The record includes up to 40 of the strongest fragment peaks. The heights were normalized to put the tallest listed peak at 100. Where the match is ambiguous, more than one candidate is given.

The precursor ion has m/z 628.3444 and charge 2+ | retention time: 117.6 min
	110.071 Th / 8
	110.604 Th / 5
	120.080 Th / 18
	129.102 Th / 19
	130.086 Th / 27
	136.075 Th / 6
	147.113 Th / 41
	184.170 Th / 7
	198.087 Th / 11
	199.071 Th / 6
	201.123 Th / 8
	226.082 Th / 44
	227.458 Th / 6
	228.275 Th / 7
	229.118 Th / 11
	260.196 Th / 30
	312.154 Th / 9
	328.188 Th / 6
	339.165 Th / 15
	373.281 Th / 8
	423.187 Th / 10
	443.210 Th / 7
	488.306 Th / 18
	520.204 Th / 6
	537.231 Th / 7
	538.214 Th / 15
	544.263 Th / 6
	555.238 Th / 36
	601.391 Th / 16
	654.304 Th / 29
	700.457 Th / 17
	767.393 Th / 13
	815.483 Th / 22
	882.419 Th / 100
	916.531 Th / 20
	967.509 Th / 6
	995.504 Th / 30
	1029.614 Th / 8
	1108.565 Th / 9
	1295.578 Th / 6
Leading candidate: (pyro)-QDLTDVIDILK
Confidence: near certain
Not ruled out: none close
Molecular formula: C56H94N12O20
Monoisotopic mass: 1254.6707 Da
Precursor error: +2.8 ppm
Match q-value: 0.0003
Protein: Uncharacterized protein (BLCOC_09320, A0ABZ0U5V3)
Taxon: Blautia producta
Peak labels: 129.10 is y1-H2O, 130.09 is y1-NH3, 147.11 is y1, 199.07 is a2, 260.20 is y2, 312.15 is a3, 328.19 is DVI internal, 373.28 is y3, 423.19 is b4-H2O, 443.21 is DVID internal, 488.31 is y4, 538.21 is b5-H2O, 601.39 is y5, 700.46 is y6, 815.48 is y7, 916.53 is y8, 1029.61 is y9

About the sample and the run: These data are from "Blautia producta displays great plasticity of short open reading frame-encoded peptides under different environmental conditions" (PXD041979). Organism of origin: Blautia producta ATCC 27340 = DSM 2950. Protease used: trypsin. Fragmentation: HCD.